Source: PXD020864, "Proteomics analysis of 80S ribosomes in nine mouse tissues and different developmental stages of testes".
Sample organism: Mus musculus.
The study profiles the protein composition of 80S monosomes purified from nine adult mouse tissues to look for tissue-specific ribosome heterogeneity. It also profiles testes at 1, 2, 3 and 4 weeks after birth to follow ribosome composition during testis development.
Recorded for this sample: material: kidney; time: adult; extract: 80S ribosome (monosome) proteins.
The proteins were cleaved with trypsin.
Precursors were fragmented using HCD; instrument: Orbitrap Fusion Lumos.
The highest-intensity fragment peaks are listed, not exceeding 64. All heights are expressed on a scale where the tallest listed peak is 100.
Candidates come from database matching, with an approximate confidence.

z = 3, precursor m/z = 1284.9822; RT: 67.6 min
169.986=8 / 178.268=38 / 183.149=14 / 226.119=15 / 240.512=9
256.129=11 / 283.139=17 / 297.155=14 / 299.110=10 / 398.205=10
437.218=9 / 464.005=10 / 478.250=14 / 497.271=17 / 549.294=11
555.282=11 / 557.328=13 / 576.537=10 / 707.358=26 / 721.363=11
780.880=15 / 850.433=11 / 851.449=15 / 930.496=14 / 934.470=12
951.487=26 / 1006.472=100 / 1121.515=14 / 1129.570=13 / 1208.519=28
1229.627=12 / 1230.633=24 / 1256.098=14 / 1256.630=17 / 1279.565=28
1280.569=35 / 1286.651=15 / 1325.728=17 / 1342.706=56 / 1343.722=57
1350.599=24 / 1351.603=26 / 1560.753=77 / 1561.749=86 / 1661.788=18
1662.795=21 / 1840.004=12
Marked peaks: 226.119 = internal PQ; 256.129 = internal PSA; 283.139 = internal QGP; 297.155 = internal PQA; 398.205 = internal PQAT; 478.250 = y(4); 497.271 = internal PSALQ; 549.294 = y(5); 557.328 = b(5); 707.358 = y(7); 780.880 = y(16)^2+; 1006.472 = y(10); 1121.515 = y(11); 1208.519 = y(12); 1229.627 = b(12); 1256.098 = y(26)^2+; 1279.565 = y(13); 1280.569 = y(13) isotope; 1342.706 = b(13); 1350.599 = y(14); 1351.603 = y(14) isotope; 1560.753 = y(16); 1561.749 = y(16) isotope; 1661.788 = y(17); 1662.795 = y(17) isotope
Peptide: TLDKVSLGDTAQIPSALQGPQATPLAASDPSDSAATTEK
Conf.: 90%
Lower-ranked matches: none
PTMs: none
Error: -0.7 ppm
Intensity explained: 66%
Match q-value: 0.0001
From protein: Partner of Y14 and mago (Pym1, Q8CHP5)
Residues whose order the peaks leave open: T1-V5, S6-Q12, P14-A22, P24-L25, P30-D32, S33-A34, T36-K39